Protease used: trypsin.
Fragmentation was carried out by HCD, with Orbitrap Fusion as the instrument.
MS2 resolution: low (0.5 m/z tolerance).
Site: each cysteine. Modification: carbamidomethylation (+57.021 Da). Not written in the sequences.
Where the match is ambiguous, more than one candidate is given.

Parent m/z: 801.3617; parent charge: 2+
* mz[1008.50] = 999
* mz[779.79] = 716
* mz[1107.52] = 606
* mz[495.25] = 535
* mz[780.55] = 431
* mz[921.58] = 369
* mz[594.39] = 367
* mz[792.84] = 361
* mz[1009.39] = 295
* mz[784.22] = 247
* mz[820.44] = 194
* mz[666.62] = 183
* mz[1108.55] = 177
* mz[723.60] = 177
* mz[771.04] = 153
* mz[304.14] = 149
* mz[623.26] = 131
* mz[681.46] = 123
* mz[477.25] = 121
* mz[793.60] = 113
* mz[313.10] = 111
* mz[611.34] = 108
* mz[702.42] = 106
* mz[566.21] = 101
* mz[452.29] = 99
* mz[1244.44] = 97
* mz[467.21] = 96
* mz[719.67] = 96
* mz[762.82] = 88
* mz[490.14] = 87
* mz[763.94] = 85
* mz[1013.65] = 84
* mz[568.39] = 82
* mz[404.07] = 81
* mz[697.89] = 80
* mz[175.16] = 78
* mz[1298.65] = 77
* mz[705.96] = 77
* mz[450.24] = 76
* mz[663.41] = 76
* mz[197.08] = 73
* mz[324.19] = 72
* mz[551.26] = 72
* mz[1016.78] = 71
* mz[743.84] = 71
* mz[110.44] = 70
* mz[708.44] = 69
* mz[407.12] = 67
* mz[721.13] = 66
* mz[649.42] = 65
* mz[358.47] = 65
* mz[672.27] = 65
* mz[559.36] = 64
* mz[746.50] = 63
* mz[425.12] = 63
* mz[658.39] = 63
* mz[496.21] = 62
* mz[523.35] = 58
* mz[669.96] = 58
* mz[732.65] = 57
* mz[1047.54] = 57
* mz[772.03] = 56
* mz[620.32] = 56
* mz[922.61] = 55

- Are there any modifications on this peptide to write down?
  Yes, as follows: carbamylation on the N-terminus.

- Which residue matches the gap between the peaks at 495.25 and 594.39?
  That is a gap of 99.14, so it matches valine (V) (residue mass 99.07).

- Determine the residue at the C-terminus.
  That is arginine (R).

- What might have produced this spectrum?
  1. [Carbamyl]-LNSHVSTGGSEGEER - 0.85

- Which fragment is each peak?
  - y1, 175.16
- y2, 304.14
- y8, 820.44
- y9, 921.58
- y10, 1008.50
- y11, 1107.52
- y13(2+), 666.62
- y14(2+), 723.60
- b4, 495.25
- b5, 594.39
- b6, 681.46
- b13, 1298.65
- y7-NH3, 746.50
- y9-H2O(2+), 452.29
- b4-H2O, 477.25
- b6-H2O, 663.41
- a4, 467.21
- precursor-H2O(2+), 792.84
- b4 iso1, 496.21
- y9 iso1, 922.61
- y10 iso1, 1009.39
- y11 iso1, 1108.55

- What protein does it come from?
  Uncharacterized protein (BK022_04905, A0A1S1PA94), residues 44 to 58.